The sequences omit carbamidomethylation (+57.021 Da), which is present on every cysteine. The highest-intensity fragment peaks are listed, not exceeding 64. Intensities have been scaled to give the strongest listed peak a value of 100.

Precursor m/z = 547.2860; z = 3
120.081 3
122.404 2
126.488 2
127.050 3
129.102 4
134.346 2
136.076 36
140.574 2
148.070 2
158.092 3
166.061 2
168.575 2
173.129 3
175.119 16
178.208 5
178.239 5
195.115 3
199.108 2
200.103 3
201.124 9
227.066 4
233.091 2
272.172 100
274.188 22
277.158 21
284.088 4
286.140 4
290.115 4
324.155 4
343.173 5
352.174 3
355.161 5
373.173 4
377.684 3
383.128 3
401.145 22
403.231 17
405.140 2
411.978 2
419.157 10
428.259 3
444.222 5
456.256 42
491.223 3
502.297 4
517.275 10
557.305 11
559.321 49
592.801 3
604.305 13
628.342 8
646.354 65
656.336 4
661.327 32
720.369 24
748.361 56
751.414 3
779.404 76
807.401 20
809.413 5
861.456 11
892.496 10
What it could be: {"RGEIPPELSGSGGEVR": "firm"}
Source protein: NSFL1 cofactor p47 (LOC113495987, A0A7E5VRP3)
Location: 230-245
Taxon: Trichoplusia ni
Neutral mass: 1638.836 Da
Residues whose order the peaks leave open: R1-E3, P6-E7
Fragment matches: y1-NH3 158.09 | int. LS-CO 173.13 | y1 175.12 | int. PP 195.12 | int. LS 201.12 | y2 274.19 | b5++ 277.16 | int. GEV 286.14 | int. PPE 324.16 | b3 343.17 | y3 403.23 | a4 428.26 | b4 456.26 | y5 517.28 | y12++ 592.80 | y6 604.31 | y7 661.33 | y8 748.36 | a7 751.41 | b7 779.40 | b8 892.50

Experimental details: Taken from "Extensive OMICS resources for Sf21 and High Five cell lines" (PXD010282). The study's record names Spodoptera frugiperda and Trichoplusia ni. Recorded for this sample: strain: High Five; material: cells; extract: tryptic peptides, high pH reversed-phase prefractionated; method: MaxQuant Andromeda peak list, HCD FTMS. Proteins were subjected to digestion with trypsin. Peaks come from MaxQuant's processed lists, in which most multiply charged fragments are given as 1+.